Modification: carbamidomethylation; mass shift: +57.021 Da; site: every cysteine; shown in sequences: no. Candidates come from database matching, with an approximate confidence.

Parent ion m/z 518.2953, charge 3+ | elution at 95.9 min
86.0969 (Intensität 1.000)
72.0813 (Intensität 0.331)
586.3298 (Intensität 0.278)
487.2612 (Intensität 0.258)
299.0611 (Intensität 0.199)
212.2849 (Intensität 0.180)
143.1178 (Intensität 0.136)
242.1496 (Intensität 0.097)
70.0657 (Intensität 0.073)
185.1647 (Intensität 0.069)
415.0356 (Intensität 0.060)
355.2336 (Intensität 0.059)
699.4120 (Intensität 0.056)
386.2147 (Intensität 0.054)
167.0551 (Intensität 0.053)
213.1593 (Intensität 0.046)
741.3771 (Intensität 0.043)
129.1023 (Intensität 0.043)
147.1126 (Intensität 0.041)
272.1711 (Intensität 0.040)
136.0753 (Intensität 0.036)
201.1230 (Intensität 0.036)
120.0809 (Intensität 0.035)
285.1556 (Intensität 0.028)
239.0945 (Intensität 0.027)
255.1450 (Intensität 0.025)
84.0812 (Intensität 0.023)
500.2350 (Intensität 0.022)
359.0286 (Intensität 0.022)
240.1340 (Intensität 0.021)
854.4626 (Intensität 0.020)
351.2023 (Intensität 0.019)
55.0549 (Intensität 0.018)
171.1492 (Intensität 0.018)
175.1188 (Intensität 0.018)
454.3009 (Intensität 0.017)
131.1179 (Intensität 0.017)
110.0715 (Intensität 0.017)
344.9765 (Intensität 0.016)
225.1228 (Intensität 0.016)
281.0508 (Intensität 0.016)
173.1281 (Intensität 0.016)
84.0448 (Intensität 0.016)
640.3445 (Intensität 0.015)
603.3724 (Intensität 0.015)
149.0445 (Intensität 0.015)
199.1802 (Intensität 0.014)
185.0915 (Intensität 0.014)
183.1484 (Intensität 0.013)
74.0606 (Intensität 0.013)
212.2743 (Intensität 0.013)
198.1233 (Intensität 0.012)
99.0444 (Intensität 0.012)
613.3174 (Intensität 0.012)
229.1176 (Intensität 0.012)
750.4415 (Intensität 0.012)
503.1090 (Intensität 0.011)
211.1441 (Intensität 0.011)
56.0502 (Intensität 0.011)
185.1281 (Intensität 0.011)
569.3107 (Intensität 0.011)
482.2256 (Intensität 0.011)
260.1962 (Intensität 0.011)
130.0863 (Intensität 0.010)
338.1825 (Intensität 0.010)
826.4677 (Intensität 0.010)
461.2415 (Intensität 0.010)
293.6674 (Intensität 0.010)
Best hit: IQIVGDDLLVTNPR
Match confidence: 99%
Next best: none in contention
Precursor mass error: +1.3 ppm
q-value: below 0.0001
Protein match: phosphopyruvate hydratase (CNAG_03072, J9VGV0)
Protein's organism: Cryptococcus neoformans
Precursor neutral mass: 1551.864 Da
Order not shown by the fragments: I1-Q2, G5-D7
Annotated peaks: immonium L/I = 86.0969, immonium V = 72.0813, y5 = 586.3298, y4 = 487.2612, b2 = 242.1496, immonium P = 70.0657, IV-CO internal = 185.1647, b3 = 355.2336, y6 = 699.4120, y3 = 386.2147, IV internal = 213.1593, b7 = 741.3771, y2 = 272.1711, VT internal = 201.1230, y5-NH3++ = 285.1556, y2-NH3 = 255.1450, b8 = 854.4626, y1 = 175.1188, b4 = 454.3009, b2-NH3 = 225.1228, VT-CO internal = 173.1281, immonium Q-NH3 = 84.0448, immonium T = 74.0606, DL internal = 229.1176, a8 = 826.4677, y5++ = 293.6674

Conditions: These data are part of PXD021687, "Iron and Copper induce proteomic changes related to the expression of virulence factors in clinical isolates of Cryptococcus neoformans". In terms of species, the sample is from Cryptococcus neoformans VNI. Conditions of this sample: strain: clinical isolate 2807 (VNI); material: cytoplasmic protein extract of yeast cells; medium: minimal medium. The protease here was trypsin. Spectra were acquired on Q Exactive HF.